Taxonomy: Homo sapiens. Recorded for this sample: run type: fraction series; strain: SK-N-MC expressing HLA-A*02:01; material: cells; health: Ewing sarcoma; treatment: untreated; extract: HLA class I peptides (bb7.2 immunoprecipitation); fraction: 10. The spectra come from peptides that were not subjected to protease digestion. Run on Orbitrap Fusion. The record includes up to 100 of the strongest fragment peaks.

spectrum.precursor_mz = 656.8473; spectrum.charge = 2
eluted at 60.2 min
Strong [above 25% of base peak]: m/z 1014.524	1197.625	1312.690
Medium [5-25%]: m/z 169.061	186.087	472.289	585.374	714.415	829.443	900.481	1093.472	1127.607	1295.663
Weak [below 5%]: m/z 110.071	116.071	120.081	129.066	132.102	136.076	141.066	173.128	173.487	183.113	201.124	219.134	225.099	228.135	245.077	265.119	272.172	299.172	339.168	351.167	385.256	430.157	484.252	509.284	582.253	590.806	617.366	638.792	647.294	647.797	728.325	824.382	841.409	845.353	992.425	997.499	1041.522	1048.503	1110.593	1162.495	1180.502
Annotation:
| m/z | ion |
|---|---|
| 116.071 | y1 |
| 272.172 | y2 |
| 385.256 | y3 |
| 472.289 | y4 |
| 585.374 | y5 |
| 714.415 | y6 |
| 829.443 | y7 |
| 900.481 | y8 |
| 1014.524 | y9 |
| 1127.607 | y10 |
| 186.087 | b2 |
| 299.172 | b3 |
| 484.252 | b5 |
| 728.325 | b7 |
| 841.409 | b8 |
| 1041.522 | b10 |
| 1197.625 | b11 |
| 997.499 | y9-NH3 |
| 169.061 | b2-NH3 |
| 582.253 | b6-NH3 |
| 824.382 | b8-NH3 |
| 590.806 | b11-NH3++ |
| 1312.690 | p |
| 173.128 | IS-CO internal |
| 183.113 | IS-H2O internal |
| 201.124 | IS internal |
| 228.135 | LN internal |
| 245.077 | DE internal |
| 430.157 | NADE internal |
Candidate sequences:
1) GQLNADEISLRP (confident)
Calculated mass: 1311.6783 Da
Precursor error: +1.3 ppm
Explained intensity: 85%
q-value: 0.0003
Measured neutral mass: 1311.680 Da
Order taken from the database: G1-Q2